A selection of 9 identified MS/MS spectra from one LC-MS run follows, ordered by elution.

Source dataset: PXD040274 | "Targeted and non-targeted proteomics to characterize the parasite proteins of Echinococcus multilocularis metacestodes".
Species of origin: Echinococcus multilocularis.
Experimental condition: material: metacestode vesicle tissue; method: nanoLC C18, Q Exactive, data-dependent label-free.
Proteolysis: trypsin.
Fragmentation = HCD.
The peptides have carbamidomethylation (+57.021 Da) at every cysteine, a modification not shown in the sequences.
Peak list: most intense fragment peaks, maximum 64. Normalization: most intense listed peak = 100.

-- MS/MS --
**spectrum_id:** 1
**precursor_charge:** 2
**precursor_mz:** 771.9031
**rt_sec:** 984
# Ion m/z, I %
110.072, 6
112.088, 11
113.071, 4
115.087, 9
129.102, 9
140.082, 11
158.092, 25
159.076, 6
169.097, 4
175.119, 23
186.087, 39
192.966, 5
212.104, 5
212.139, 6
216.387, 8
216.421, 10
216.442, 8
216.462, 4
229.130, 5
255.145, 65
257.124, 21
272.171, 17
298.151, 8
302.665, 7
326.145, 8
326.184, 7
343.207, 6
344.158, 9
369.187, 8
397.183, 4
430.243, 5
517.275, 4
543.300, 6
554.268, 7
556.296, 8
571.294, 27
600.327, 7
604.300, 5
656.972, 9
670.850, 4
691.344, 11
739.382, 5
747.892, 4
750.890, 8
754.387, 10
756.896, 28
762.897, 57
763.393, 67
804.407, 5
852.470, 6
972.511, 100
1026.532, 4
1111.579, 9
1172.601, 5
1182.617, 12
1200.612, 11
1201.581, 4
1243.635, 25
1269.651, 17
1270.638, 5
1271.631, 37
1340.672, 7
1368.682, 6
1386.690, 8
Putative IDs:
1. NAASARPAISSSSAPR	99%
Chemical formula: C62H107N23O23 | Theoretical neutral mass: 1541.7910 Da | Explained intensity: 79% | Bond coverage: 12 of 15 | Observed mass: 1541.792 Da | Order taken from the database: N1-A2, A5-R6, P7-A8
Explained peaks:
imm. R-NH3: 112.088
a2: 158.092
int AS: 159.076
int PA: 169.097
y1: 175.119
b2: 186.087
a3: 229.130
y2-NH3: 255.145
b3: 257.124
y2: 272.171
b4-H2O: 326.145
y3-NH3: 326.184
y3: 343.207
b4: 344.158
b5-H2O: 397.183
y4: 430.243
y5: 517.275
a6: 543.300
b6-NH3: 554.268
y11-NH3++: 556.296
b6: 571.294
y12++: 600.327
y6: 604.300
y14-NH3++: 670.850
y7: 691.344
b8: 739.382
parent-H2O++: 762.897
parent-NH3++: 763.393
y8: 804.407
b9: 852.470
y10: 972.511
b11: 1026.532
y11-NH3: 1111.579
a13: 1172.601
y12-NH3: 1182.617
b13: 1200.612
a14: 1243.635
y13-NH3: 1269.651
b14: 1271.631
y14-NH3: 1340.672
b15: 1368.682

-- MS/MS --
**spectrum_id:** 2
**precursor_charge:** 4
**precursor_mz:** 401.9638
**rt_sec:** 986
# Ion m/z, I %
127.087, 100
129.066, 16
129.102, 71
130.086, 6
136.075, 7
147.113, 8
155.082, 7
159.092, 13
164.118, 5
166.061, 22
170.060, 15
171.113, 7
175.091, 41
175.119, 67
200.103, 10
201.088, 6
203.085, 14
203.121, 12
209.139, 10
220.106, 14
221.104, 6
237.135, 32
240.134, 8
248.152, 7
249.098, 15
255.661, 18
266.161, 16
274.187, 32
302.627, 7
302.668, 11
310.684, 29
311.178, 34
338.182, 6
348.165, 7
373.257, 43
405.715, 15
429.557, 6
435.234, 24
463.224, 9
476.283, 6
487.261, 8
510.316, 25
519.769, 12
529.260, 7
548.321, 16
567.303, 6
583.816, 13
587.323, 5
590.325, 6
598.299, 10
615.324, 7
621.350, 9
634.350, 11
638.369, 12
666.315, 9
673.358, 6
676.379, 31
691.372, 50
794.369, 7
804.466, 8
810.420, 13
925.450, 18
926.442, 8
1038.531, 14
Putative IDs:
1. AMVHKLDGDQHVVR	99%
Chemical formula: C68H113N23O20S | Theoretical neutral mass: 1603.8253 Da | Explained intensity: 40% | Bond coverage: 11 of 13 | Observed mass: 1603.826 Da | Order taken from the database: A1-M2, G8-D9
Explained peaks:
a2: 175.091
y1: 175.119
b2: 203.085
b4++: 220.106
y4++: 255.661
y2: 274.187
y5-NH3++: 311.178
y3: 373.257
y7++: 405.715
y11+++: 435.234
y8++: 463.224
y4: 510.316
y9++: 519.769
b5: 567.303
y10++: 583.816
y5-NH3: 621.350
y5: 638.369
y7: 810.420
y8: 925.450
y9: 1038.531

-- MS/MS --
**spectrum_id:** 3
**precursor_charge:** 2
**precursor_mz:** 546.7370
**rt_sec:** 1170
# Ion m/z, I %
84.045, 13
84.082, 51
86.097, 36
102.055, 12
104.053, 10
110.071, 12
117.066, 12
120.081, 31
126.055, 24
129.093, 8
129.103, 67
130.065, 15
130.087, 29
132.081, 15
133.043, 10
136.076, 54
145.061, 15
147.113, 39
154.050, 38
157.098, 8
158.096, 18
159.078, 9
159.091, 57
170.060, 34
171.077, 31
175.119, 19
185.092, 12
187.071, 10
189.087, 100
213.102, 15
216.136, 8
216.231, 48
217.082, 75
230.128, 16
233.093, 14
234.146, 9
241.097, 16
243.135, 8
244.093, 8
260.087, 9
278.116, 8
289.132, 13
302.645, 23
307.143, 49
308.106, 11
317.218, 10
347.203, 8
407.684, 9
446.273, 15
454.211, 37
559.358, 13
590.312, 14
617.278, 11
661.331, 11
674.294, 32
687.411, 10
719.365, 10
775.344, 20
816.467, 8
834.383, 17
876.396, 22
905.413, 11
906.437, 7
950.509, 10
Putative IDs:
1. SETTGYFCK	99%
Chemical formula: C47H69N11O17S | Theoretical neutral mass: 1091.4594 Da | Explained intensity: 48% | Bond coverage: 7 of 8 | Observed mass: 1091.459 Da | Order taken from the database: S1-E2
Explained peaks:
imm. E-H2O: 84.045
imm. K-NH3: 84.082
imm. E: 102.055
imm. F: 120.081
y1-H2O: 129.103
y1-NH3: 130.087
imm. C(cam): 133.043
imm. Y: 136.076
y1: 147.113
a2: 189.087
b2: 217.082
y2-H2O: 289.132
y2: 307.143
y3: 454.211
y4: 617.278
y5: 674.294
y6: 775.344
y7: 876.396

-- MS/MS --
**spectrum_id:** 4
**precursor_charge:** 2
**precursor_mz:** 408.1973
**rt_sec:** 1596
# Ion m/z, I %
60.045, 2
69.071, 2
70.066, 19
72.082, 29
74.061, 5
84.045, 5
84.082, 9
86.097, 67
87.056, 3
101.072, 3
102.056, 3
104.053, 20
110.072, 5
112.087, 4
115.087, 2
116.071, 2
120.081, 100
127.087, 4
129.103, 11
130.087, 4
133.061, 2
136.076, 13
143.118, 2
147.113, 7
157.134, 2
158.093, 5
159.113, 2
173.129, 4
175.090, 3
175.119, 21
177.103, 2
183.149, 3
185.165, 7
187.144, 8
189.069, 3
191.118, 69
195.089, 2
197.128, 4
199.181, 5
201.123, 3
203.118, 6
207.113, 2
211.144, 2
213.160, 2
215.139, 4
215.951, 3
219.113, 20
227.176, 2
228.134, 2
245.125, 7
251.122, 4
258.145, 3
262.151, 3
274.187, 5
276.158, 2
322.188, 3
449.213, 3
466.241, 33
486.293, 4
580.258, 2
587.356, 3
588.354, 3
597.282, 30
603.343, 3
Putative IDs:
1. AFMGFSR	90%
Chemical formula: C37H54N10O9S | Theoretical neutral mass: 814.3796 Da | Explained intensity: 52% | Bond coverage: 4 of 6 | Observed mass: 814.380 Da | Order taken from the database: A1-F2, G4-F5
Explained peaks:
imm. S: 60.045
imm. M: 104.053
imm. R-NH3: 112.087
imm. F: 120.081
y1-NH3: 158.093
y1: 175.119
int MG: 189.069
a2: 191.118
b2: 219.113
y2-NH3: 245.125
y2: 262.151
y4-NH3: 449.213
y4: 466.241
y5-NH3: 580.258
y5: 597.282

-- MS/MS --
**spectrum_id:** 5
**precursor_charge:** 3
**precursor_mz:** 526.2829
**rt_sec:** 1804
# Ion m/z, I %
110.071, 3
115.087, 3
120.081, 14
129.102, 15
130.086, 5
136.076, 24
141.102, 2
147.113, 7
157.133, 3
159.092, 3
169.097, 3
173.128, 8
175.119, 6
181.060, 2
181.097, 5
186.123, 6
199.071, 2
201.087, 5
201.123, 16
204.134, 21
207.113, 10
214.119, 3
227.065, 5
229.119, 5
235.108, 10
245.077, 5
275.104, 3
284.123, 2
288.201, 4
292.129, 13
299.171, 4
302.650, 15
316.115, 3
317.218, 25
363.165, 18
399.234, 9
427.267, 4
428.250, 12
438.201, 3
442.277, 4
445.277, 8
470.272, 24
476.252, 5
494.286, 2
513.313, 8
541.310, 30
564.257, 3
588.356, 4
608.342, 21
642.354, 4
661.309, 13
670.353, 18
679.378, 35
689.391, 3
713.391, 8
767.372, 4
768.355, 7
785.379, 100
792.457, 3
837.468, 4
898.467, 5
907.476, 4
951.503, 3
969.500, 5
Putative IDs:
1. RIEAAEDIAYQLGK	99%
Chemical formula: C69H113N19O23 | Theoretical neutral mass: 1575.8257 Da | Explained intensity: 79% | Bond coverage: 11 of 13 | Observed mass: 1575.827 Da | Order taken from the database: R1-E3
Explained peaks:
y1-H2O: 129.102
y1-NH3: 130.086
imm. Y: 136.076
y1: 147.113
y2-H2O: 186.123
int EA: 201.087
int DI-CO: 201.123
y2: 204.134
int AY-CO: 207.113
int ED-H2O: 227.065
int DI: 229.119
int AY: 235.108
int ED: 245.077
int YQ: 292.129
int QLG: 299.171
int AED: 316.115
y3: 317.218
int AYQ: 363.165
b3: 399.234
y4-H2O: 427.267
y4-NH3: 428.250
a4: 442.277
y4: 445.277
b4: 470.272
b9-H2O++: 476.252
a5: 513.313
b5: 541.310
y5: 608.342
a6: 642.354
b6: 670.353
y6: 679.378
b7-H2O: 767.372
b7-NH3: 768.355
b7: 785.379
y7: 792.457
b8: 898.467
b9: 969.500

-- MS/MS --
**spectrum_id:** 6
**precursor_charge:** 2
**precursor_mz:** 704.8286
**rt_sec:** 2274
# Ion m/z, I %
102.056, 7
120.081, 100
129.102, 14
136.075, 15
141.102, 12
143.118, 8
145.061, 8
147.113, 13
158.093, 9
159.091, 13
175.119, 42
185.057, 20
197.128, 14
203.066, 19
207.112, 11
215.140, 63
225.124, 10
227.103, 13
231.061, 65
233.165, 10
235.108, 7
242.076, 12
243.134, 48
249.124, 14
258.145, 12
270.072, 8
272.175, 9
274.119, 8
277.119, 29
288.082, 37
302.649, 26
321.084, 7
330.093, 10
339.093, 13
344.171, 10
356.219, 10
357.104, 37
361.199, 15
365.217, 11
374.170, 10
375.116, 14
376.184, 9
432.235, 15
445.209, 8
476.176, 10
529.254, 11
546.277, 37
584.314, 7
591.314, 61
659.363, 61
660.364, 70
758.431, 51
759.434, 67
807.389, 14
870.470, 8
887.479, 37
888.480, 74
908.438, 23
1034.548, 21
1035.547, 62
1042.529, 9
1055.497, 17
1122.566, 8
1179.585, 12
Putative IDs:
1. DDGSFEVINAWR	99%
Chemical formula: C62H89N17O21 | Theoretical neutral mass: 1407.6419 Da | Explained intensity: 46% | Bond coverage: 10 of 11 | Observed mass: 1407.643 Da | Order taken from the database: none
Explained peaks:
imm. E: 102.056
imm. F: 120.081
int GS: 145.061
y1-NH3: 158.093
imm. W: 159.091
y1: 175.119
a2: 203.066
int SF-CO: 207.112
b2: 231.061
int SF: 235.108
int FE-CO: 249.124
b3-H2O: 270.072
int FE: 277.119
b3: 288.082
y2-NH3: 344.171
b4-H2O: 357.104
y2: 361.199
b4: 375.116
int FEV: 376.184
y3: 432.235
y4-NH3: 529.254
y4: 546.277
y5: 659.363
y6: 758.431
y7: 887.479
y8: 1034.548

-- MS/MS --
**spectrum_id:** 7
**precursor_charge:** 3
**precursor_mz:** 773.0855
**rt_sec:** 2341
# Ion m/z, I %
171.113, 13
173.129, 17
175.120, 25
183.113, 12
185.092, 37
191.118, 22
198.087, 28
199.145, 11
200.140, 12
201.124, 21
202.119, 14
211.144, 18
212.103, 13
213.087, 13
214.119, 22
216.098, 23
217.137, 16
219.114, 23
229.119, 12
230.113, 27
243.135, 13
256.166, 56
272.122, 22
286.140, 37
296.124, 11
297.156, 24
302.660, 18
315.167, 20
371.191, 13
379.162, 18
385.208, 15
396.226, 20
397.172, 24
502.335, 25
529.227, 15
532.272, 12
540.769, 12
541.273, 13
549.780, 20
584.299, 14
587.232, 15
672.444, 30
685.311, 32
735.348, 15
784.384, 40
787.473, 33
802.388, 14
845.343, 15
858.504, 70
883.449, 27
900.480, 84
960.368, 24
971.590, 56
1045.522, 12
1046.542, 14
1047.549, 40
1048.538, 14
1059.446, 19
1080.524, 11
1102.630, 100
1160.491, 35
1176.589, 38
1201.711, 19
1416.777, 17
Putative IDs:
1. QTTTDGVVVNTVMIADAVNLKK	90%
Chemical formula: C99H173N27O34S | Theoretical neutral mass: 2316.2359 Da | Explained intensity: 47% | Bond coverage: 10 of 21 | Observed mass: 2316.235 Da | Order taken from the database: Q1-T2, T3-V8, N10-T11, A17-V18, N19-K22
Explained peaks:
a2: 202.119
b2-H2O: 212.103
b2-NH3: 213.087
b2: 230.113
int GVV: 256.166
int DGV: 272.122
int DAV: 286.140
int VNT-H2O: 297.156
int VNT: 315.167
int DGVV: 371.191
y4: 502.335
b5-H2O: 529.227
b6-NH3: 587.232
y6: 672.444
b7-H2O: 685.311
b8-H2O: 784.384
y7: 787.473
b8: 802.388
y8: 858.504
b9-H2O: 883.449
y9: 971.590
y10: 1102.630
y11: 1201.711
y13: 1416.777

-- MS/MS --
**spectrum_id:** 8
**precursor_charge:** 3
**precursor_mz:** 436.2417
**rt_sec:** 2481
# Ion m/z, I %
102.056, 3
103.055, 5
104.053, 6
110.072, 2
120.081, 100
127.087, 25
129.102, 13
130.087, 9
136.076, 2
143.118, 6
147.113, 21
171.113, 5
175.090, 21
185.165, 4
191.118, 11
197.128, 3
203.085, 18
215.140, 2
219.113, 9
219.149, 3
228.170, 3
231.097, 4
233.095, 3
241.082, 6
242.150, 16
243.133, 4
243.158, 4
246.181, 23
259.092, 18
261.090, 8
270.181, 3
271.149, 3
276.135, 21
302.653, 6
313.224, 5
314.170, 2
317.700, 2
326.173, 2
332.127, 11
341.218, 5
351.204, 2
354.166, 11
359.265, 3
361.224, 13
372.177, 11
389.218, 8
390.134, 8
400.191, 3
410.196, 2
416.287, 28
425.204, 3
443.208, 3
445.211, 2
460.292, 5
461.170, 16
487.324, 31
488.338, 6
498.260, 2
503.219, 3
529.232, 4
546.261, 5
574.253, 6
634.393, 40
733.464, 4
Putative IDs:
1. AMEELVFAGLVK	99%
Chemical formula: C60H99N13O17S | Theoretical neutral mass: 1305.7003 Da | Explained intensity: 83% | Bond coverage: 10 of 11 | Observed mass: 1305.703 Da | Order taken from the database: A1-M2
Explained peaks:
imm. E: 102.056
imm. M: 104.053
imm. F: 120.081
y1-H2O: 129.102
y1-NH3: 130.087
int GL-CO: 143.118
y1: 147.113
int GL: 171.113
a2: 175.090
int FA-CO: 191.118
b2: 203.085
int EL-CO: 215.140
int FA: 219.113
y2-H2O: 228.170
int EE-CO: 231.097
int ME-CO: 233.095
int EE-H2O: 241.082
int AGL: 242.150
int EL: 243.133
y2: 246.181
int EE: 259.092
int ME: 261.090
int GLV: 270.181
int FAG: 276.135
y6++: 317.700
b3: 332.127
int AGLV: 341.218
int EEL-H2O: 354.166
y3: 359.265
int EEL: 372.177
int FAGL: 389.218
int MEE: 390.134
y4: 416.287
b4: 461.170
y5: 487.324
int MEEL: 503.219
a5: 546.261
b5: 574.253
y6: 634.393
y7: 733.464

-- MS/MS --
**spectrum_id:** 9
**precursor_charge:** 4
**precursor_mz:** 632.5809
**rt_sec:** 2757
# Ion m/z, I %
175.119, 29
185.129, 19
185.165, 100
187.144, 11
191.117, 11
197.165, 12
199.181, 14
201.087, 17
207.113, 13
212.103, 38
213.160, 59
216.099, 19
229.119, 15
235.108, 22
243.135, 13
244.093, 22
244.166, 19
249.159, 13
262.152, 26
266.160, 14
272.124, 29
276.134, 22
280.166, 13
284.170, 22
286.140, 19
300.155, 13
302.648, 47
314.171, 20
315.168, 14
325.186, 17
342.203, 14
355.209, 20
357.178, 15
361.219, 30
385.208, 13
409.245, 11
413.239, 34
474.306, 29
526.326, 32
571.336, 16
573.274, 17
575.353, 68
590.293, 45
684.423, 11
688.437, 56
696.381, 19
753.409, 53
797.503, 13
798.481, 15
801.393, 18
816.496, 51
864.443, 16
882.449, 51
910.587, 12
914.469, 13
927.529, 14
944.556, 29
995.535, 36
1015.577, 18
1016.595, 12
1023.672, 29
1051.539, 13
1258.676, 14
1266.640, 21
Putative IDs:
1. FQTNVPNIYAIGDVIEGPMLAHK	99%
Chemical formula: C115H179N29O33S | Theoretical neutral mass: 2526.2941 Da | Explained intensity: 31% | Bond coverage: 11 of 22 | Observed mass: 2526.294 Da | Order taken from the database: F1-Q2, T3-V5, P6-N7, Y9-I11, G12-V14, P18-L20, H22-K23
Explained peaks:
y2-H2O: 266.160
int GDV: 272.124
b2: 276.134
y2: 284.170
int IGD: 286.140
int IEG: 300.155
int TNV: 315.168
int PNI: 325.186
y3: 355.209
int AIGD: 357.178
int IGDV: 385.208
b5-NH3: 573.274
b5: 590.293
y6: 696.381
y7: 753.409
b7: 801.393
y8-H2O: 864.443
y8: 882.449
b8: 914.469
y9: 995.535
y12: 1266.640
Likely co-fragmented peptide: IVEALIDQAQQLTLVSR/3 at m/z 633.03, with y1 175.119, b2 213.160, y2 262.152, b3 342.203, y3 361.219, b4 413.239, y4 474.306, b5 526.326, y5 575.353, y6 688.437, y7 816.496, y8 944.556, y11 1258.676